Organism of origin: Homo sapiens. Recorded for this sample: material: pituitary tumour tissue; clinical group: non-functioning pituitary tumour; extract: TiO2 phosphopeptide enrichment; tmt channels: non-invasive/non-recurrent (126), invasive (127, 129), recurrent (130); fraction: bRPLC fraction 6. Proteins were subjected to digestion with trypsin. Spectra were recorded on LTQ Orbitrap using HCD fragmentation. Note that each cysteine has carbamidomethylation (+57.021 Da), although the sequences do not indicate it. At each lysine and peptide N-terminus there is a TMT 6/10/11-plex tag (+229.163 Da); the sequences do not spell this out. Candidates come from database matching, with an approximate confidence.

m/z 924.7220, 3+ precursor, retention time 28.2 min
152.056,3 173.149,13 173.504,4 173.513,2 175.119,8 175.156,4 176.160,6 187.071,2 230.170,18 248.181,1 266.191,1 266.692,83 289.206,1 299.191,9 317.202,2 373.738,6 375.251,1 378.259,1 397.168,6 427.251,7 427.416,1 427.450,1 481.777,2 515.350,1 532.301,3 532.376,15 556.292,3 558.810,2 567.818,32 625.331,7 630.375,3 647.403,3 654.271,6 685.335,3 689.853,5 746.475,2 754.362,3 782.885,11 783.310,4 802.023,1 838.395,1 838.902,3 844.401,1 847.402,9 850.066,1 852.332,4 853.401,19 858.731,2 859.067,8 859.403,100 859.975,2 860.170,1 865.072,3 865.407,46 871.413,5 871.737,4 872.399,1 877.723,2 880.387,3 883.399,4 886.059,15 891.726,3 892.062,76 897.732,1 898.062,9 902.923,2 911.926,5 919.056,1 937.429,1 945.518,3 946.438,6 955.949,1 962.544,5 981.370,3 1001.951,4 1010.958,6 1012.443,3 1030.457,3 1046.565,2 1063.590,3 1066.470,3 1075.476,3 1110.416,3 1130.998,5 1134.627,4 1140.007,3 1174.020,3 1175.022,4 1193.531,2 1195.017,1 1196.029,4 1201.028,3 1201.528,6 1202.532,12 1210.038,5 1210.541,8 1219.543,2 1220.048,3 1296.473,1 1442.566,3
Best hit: S[+79.9663]QEES[+79.9663]EEGEEDATSEVDKR (0.99)
Modified residues: phosphorylation on S1 and phosphorylation on S5; Chemical formula: C99[13C]8H174N26[15N]2O53P2; Monoisotopic mass: 2771.1465 Da; Error: -0.9 ppm; Intensity explained: 50%; Bonds covered: 15 of 18; From protein: Secretogranin-1 (CHGB, P05060); Position in protein: 259-277; Neutral mass: 2771.144 Da
Annotated peaks:
  175.119 y1
  187.071 int EG
  230.170 cleaved tag
  266.692 y2^2
  373.738 y4^2
  397.168 b1
  427.251 b2-H3PO4
  481.777 y6^2
  515.350 y2-NH3
  532.301 y7^2
  532.376 y2
  556.292 b3-H3PO4
  558.810 y8-H2O^2
  567.818 y8^2
  625.331 y9^2
  630.375 y3-NH3
  647.403 y3
  654.271 b3
  685.335 b4-H3PO4
  689.853 y10^2
  746.475 y4
  782.885 y12^2
  783.310 b4
  838.395 y13-H2O^2
  847.402 y13^2
  852.332 b5-H3PO4
  892.062 precursor-H3PO4^3
  902.923 y14-H2O^2
  911.926 y14^2
  945.518 y6-NH3
  946.438 y15-H3PO4^2
  962.544 y6
  981.370 b6-H3PO4
  1010.958 y16-H3PO4^2
  1046.565 y7-NH3
  1063.590 y7
  1075.476 y17-H3PO4^2
  1110.416 b7-H3PO4
  1134.627 y8
  1296.473 b9-H3PO4